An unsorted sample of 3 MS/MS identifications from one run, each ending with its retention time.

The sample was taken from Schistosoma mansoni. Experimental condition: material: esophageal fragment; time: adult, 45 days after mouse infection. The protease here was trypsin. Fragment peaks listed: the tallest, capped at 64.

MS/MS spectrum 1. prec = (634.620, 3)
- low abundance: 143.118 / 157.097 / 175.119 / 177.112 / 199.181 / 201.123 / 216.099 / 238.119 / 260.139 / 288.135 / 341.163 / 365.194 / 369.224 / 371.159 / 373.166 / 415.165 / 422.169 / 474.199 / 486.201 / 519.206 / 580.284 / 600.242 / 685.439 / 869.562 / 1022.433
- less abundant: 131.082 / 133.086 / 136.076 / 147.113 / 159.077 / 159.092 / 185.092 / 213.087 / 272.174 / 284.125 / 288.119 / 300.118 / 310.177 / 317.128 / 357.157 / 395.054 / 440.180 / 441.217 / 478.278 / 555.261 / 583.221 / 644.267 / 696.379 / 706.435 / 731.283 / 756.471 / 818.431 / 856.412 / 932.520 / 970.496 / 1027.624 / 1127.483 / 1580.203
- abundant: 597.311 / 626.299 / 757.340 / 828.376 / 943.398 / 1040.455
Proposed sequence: SAESTWLSPDAMANMYK
Confidence: 99%
Matched peaks: 131.082 a2, 136.076 imm Y, 147.113 y1, 157.097 int. SP-CO, 159.077 b2, 159.092 imm W, 185.092 int. SP, 201.123 int. LS, 213.087 int. PD, 260.139 int. TW-CO, 284.125 int. PDA, 288.119 b3, 288.135 int. TW, 300.118 int. SPD, 310.177 y2, 317.128 int. MAN, 371.159 int. SPDA, 415.165 int. PDAM, 441.217 y3, 486.201 int. PDAMA, 555.261 y4, 600.242 int. PDAMAN, 626.299 y5, 644.267 b6-H2O, 757.340 y6, 828.376 y7, 943.398 y8, 1040.455 y9, 1127.483 y10
tR = 63.8 min

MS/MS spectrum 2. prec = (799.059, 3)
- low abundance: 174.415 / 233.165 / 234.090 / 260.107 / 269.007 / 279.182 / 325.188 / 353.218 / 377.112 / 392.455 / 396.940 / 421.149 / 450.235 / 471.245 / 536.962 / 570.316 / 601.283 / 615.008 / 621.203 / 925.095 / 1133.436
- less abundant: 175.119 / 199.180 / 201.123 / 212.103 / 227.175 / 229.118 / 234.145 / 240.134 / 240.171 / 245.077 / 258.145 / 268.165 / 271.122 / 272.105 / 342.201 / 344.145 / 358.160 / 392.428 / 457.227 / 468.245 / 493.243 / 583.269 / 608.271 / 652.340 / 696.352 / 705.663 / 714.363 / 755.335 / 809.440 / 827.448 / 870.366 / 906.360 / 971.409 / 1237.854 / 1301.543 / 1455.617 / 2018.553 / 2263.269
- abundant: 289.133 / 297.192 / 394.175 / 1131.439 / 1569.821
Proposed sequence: ILDEVGSLIGPGIC(cam)TDFDVC(cam)KS
Confidence: 99%
Matched peaks: 199.180 a2, 201.123 int. SL, 212.103 int. GPG, 227.175 b2, 229.118 int. LD, 234.145 y2, 240.134 int. GSL-H2O, 245.077 int. DE, 258.145 int. GSL, 260.107 int. VC(cam), 268.165 int. IGP, 289.133 int. C(cam)K, 325.188 int. IGPG, 342.201 b3, 344.145 int. DEV, 358.160 int. LDE, 377.112 int. C(cam)TD, 394.175 y3, 457.227 int. LDEV, 471.245 b4, 493.243 y4, 570.316 b5, 608.271 y5, 696.352 b7-H2O, 714.363 b7, 755.335 y6, 809.440 b8-H2O, 827.448 b8, 870.366 y7, 971.409 y8, 1131.439 y9, 1301.543 y11, 1455.617 y13
tR = 74.3 min

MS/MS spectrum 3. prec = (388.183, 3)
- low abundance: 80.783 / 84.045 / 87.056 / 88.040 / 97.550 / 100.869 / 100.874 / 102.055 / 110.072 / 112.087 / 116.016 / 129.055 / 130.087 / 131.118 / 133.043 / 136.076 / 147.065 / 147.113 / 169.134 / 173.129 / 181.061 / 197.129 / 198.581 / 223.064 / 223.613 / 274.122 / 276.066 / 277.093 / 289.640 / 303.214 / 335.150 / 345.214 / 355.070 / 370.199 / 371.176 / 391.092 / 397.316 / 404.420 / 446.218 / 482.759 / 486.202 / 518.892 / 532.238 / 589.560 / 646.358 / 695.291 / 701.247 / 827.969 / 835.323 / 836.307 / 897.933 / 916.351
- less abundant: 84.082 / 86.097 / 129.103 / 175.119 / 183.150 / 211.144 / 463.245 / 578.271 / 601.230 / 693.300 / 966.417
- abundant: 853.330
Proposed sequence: VPLC(cam)DDC(cam)KR
Confidence: 99%
Matched peaks: 84.082 imm K-NH3, 86.097 imm L/I, 88.040 imm D, 112.087 imm R-NH3, 133.043 imm C(cam), 169.134 a2, 175.119 y1, 183.150 int. PL-CO, 197.129 b2, 211.144 int. PL, 223.613 y3-NH3++, 274.122 int. LC(cam), 276.066 int. C(cam)D, 289.640 y4++, 303.214 y2, 371.176 int. PLC(cam), 391.092 int. C(cam)DD, 446.218 y3-NH3, 463.245 y3, 486.202 b8-NH3++, 532.238 y8++, 578.271 y4, 601.230 int. PLC(cam)DD, 693.300 y5, 835.323 y6-H2O, 836.307 y6-NH3, 853.330 y6, 966.417 y7
tR = 19.7 min